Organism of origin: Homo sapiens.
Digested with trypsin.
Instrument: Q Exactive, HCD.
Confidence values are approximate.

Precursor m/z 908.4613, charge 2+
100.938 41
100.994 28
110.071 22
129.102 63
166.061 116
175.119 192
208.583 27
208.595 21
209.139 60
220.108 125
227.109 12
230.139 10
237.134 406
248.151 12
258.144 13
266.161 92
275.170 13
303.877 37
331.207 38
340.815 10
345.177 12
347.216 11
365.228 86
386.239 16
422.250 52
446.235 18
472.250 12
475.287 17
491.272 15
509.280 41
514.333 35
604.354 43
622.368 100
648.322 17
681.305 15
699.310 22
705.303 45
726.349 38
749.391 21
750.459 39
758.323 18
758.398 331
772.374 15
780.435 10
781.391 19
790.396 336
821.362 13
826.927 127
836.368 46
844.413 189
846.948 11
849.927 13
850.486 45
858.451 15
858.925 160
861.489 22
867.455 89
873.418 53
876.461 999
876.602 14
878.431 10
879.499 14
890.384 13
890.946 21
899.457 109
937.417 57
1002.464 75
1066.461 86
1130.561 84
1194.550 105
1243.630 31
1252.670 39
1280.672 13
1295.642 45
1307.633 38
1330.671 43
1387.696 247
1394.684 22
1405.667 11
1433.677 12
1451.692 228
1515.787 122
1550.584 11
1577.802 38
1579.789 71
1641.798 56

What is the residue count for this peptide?
15 residues long.

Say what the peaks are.
175.119 [y1]; 699.310 [y5]; 836.368 [y6]; 937.417 [y7]; 1066.461 [y8]; 1194.550 [y9]; 1307.633 [y10]; 1451.692 [y12]; 726.349 [y12(2+)]; 1579.789 [y13]; 790.396 [y13(2+)]; 858.925 [y14(2+)]; 237.134 [b2]; 365.228 [b3]; 422.250 [b4]; 509.280 [b5]; 622.368 [b6]; 750.459 [b7]; 879.499 [b8]; 1280.672 [b11]; 1641.798 [b14]; 472.250 [y4-CH4SO]; 681.305 [y5-H2O]; 772.374 [y6-CH4SO]; 873.418 [y7-CH4SO]; 1002.464 [y8-CH4SO]; 1130.561 [y9-CH4SO]; 1330.671 [y11-CH4SO]; 1387.696 [y12-CH4SO]; 1433.677 [y12-H2O]; 1515.787 [y13-CH4SO]; 758.398 [y13-CH4SO(2+)]; 781.391 [y13-H2O(2+)]; 826.927 [y14-CH4SO(2+)]; 849.927 [y14-H2O(2+)]; 347.216 [b3-H2O]; 491.272 [b5-H2O]; 604.354 [b6-H2O]; 861.489 [b8-H2O]; 1577.802 [b14-CH4SO]; 209.139 [a2]; 1252.670 [a11]; 876.461 [p-CH4SO(2+)]; 899.457 [p-H2O(2+)]; 258.144 [int(KE)]; 266.161 [int(HK)]; 386.239 [int(KGSI)]; 110.071 [immonium H]

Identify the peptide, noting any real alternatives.
#1 VHKGSIKETHYM(+15.99)VDR, 0.99

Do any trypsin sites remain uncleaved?
The missed-cleavage count is 2, with no cut after K3 and K7.

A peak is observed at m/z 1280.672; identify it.
m/z 1280.672 is due to b11, that is, the first 11 residues (VHKGSIKETHY), charge 1+.

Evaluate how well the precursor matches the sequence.
The expected m/z is 908.4622, making the error -0.9 ppm.